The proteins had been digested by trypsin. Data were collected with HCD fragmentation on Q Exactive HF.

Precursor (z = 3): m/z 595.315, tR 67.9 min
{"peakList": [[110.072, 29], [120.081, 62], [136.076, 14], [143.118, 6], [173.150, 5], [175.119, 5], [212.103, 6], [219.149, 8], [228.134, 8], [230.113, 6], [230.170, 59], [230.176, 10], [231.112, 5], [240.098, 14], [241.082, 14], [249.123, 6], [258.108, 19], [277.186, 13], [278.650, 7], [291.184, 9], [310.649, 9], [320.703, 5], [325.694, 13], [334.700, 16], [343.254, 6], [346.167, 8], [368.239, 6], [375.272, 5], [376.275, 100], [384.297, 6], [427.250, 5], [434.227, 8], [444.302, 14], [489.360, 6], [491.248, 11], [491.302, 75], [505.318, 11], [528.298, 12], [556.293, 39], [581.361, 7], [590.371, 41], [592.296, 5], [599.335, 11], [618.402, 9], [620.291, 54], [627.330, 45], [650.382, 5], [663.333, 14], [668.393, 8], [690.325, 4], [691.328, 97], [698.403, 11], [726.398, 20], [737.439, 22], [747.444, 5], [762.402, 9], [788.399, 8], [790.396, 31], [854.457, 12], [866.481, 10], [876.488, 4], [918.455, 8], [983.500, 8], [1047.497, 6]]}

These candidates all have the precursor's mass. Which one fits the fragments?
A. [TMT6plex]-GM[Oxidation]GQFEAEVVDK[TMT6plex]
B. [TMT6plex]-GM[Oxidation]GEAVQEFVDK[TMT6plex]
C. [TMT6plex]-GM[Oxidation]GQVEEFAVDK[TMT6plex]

B, [TMT6plex]-GM[Oxidation]GEAVQEFVDK[TMT6plex]. Matches among the b and y ions: 5 for A, 12 for B and 5 for C.

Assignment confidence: 0.99
Peaks accounted for: immonium F (120.081), int. VQ (228.134), int. QE-CO (230.113), cleaved tag (230.170), int. QE-H2O (240.098), int. QE (258.108), y1 (376.275), b3-CH4SO (427.250), b2 (434.227), b3 (491.248), y2 (491.302), b4-CH4SO (556.293), y3 (590.371), a4 (592.296), b4 (620.291), b5-CH4SO (627.330), a5 (663.333), b5 (691.328), b6-CH4SO (726.398), y4 (737.439), a6 (762.402), b6 (790.396), b7-CH4SO (854.457), y5 (866.481), b7 (918.455), b8-CH4SO (983.500), b8 (1047.497)
Apparently also in the isolation window: [TMT6plex]-LTHSLQEELEK[TMT6plex], 3+, precursor 595.68. Ions: b2 (444.302), y2 (505.318), b3 (581.361), y3 (618.402), b4 (668.393), y4 (747.444), y5 (876.488)